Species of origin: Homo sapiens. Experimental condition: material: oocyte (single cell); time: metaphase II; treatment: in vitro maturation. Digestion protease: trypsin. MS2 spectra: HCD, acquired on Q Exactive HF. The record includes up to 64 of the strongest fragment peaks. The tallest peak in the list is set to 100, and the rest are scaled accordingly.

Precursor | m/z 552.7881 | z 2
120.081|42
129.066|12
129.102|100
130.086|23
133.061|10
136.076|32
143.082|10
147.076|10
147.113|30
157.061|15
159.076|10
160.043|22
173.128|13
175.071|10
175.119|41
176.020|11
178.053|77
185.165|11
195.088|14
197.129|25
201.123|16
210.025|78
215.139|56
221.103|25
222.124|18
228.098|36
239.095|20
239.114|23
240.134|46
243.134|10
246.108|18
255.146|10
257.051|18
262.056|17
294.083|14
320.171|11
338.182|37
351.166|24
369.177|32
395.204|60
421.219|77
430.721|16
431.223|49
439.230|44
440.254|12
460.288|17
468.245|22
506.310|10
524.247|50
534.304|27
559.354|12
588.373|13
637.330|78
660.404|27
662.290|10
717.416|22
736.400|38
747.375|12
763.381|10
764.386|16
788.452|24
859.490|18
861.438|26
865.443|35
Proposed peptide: (-17.03)-QKEVIEGYR [secure]
Chemical formula: C49H77N13O16
Monoisotopic mass: 1103.5611 Da
Explained intensity: 30%
From protein: Transforming acidic coiled-coil-containing protein 3 (TACC3, Q9Y6A5)
Protein positions: 732-740
Species: Homo sapiens
Order taken from the database: Q1-K2
Matched peaks: imm. Y = 136.076, y1 = 175.119, b2-H2O = 222.124, b2 = 240.134, y2-H2O = 320.171, y2 = 338.182, b3-H2O = 351.166, b3 = 369.177, y3 = 395.204, b4 = 468.245, y4 = 524.247, y5 = 637.330, y6 = 736.400, y7 = 865.443